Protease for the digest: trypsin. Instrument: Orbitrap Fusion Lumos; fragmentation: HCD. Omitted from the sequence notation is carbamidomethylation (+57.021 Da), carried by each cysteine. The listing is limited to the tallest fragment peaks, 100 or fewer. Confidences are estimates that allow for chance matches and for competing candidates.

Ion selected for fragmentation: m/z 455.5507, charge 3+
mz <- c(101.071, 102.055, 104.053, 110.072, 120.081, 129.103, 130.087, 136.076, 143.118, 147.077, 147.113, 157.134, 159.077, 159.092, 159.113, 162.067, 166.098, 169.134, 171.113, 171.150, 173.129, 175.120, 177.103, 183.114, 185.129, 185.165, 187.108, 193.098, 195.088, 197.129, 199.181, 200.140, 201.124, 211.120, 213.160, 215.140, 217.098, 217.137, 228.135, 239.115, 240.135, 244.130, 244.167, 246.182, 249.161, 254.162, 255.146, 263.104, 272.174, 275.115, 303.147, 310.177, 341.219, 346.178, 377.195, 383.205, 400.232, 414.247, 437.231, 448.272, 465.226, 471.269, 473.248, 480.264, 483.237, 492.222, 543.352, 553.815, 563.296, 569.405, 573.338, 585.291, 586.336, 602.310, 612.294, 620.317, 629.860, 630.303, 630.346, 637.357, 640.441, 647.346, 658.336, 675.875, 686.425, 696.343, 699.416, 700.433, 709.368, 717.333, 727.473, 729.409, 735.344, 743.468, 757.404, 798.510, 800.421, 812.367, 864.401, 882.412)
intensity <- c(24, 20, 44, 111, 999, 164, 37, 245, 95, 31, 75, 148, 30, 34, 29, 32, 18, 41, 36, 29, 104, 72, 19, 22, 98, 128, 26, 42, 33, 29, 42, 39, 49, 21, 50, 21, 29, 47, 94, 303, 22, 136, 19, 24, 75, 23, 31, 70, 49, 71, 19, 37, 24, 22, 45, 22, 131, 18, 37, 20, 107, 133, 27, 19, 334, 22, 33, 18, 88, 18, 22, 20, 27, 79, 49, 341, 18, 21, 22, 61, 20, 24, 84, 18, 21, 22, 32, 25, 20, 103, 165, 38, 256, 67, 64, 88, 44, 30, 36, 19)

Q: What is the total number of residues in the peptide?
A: 11 residues.

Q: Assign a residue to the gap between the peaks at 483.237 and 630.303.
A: The residue mass of phenylalanine (F) is 147.068, which matches the gap of 147.066.

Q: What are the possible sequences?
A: HTPFFDGYRPQ
Conf.: 99%

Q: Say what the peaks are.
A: y1+ +Q (147.077), y2+ +P (244.130), y3+ +R (400.232), y4+ +Y (563.296), y5+ +G (620.317), y6+ +D (735.344), y7+ +F (882.412), b2+ +HT (239.115), b4+ +PF (483.237), b5+ +F (630.303), y3-NH3+ (383.205), y6-H2O+ (717.333), y7-H2O+ (864.401), b4-H2O+ (465.226), b5-H2O+ (612.294), a2+ (211.120), a5+ (602.310), internal RP (254.162), internal FD (263.104), internal TPF (346.178), internal GYR (377.195), internal DGYR (492.222), imm Q (101.071), imm H (110.072), imm F (120.081), imm Y (136.076)

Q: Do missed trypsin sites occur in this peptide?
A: The peptide contains none.

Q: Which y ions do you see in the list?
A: y1, y2, y3, y4, y5, y6 and y7.